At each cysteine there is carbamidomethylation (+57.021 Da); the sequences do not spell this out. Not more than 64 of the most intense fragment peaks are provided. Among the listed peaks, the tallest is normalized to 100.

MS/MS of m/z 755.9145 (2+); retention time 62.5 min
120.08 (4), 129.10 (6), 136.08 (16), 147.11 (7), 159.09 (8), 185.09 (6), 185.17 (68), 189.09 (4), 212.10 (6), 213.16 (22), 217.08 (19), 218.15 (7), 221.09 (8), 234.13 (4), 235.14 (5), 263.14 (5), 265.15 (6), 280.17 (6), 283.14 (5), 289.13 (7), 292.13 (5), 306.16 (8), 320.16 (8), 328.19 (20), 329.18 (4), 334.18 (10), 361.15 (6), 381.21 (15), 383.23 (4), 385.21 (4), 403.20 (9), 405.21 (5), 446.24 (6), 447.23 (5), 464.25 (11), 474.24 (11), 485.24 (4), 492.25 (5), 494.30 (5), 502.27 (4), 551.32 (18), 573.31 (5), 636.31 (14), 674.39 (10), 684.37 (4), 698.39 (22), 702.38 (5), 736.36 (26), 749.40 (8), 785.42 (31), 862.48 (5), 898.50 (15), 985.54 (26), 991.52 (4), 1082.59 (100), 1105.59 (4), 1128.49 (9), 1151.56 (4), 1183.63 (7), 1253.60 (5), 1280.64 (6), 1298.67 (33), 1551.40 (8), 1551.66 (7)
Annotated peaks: y1 +K = 147.11 | y2 +A = 218.15 | y3 +Y = 381.21 | y4 +L = 494.30 | y5 +G = 551.32 | y6 +F = 698.39 | y7 +S = 785.42 | y8 +L = 898.50 | y9 +S = 985.54 | y10 +P = 1082.59 | y11 +T = 1183.63 | y12 +D = 1298.67 | b2 +LV = 213.16 | b3 +D = 328.19 | y1-H2O = 129.10 | y12-H2O = 1280.64 | a2 = 185.17 | internal-PS = 185.09 | internal-DT-CO = 189.09 | internal-DT = 217.08 | internal-SFG = 292.13 | internal-GLY = 334.18 | internal-PSLS = 385.21 | internal-LSFG = 405.21 | imm. F = 120.08 | imm. Y = 136.08
Possible peptides:
1. LVDTPSLSFGLYAK	0.99
Modified residues: none | Formula: C71H111N15O21 | Monoisotopic mass: 1509.8079 Da | Error: +4.3 ppm | Protein: SpoIIE family protein phosphatase (FUT82_07455, A0A0B7GYD6)

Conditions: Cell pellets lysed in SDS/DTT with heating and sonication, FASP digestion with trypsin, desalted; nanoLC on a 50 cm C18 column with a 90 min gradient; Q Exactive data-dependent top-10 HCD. Sample conditions: organism: Treponema phagedenis; material: cell pellet. Digestion of the proteins employed trypsin. Data were collected on Q Exactive.